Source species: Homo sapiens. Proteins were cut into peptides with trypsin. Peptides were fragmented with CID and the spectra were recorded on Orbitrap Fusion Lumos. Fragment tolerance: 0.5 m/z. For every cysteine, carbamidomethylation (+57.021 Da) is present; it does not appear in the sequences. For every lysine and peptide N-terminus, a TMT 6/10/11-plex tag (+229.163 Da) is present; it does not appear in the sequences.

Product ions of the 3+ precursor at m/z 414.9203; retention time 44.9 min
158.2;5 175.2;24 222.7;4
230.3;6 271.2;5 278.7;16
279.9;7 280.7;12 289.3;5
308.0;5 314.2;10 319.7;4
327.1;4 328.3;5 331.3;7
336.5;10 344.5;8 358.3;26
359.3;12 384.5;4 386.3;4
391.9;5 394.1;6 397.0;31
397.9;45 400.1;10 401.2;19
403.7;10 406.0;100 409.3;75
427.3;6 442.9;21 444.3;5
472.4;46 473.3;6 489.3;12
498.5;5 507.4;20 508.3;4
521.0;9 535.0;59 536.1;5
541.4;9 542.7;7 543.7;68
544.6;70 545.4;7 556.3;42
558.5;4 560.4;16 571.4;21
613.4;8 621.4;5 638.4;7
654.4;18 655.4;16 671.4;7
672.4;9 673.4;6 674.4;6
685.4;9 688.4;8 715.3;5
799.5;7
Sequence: EIVNNIRR - 0.99
Modifications: only the fixed ones
Monoisotopic mass: 1241.7407 Da
Error: -1.3 ppm
Source protein: DNA topoisomerase 2-alpha (TOP2A, P11388)
Position in protein: 871-878
Species: Homo sapiens
Stretches of unproven order: I6-R7
Ions assigned: y1-NH3 (158.2), y1 (175.2), y2-NH3 (314.2), y6++ (386.3), parent-H2O+++ (409.3), y3-NH3 (427.3), y7++ (442.9), b2 (472.4), b2 isotope (473.3), b7++ (535.0), y4-NH3 (541.4), y4 (558.5), b3 (571.4), y5 (672.4), b4 (685.4), b5 (799.5)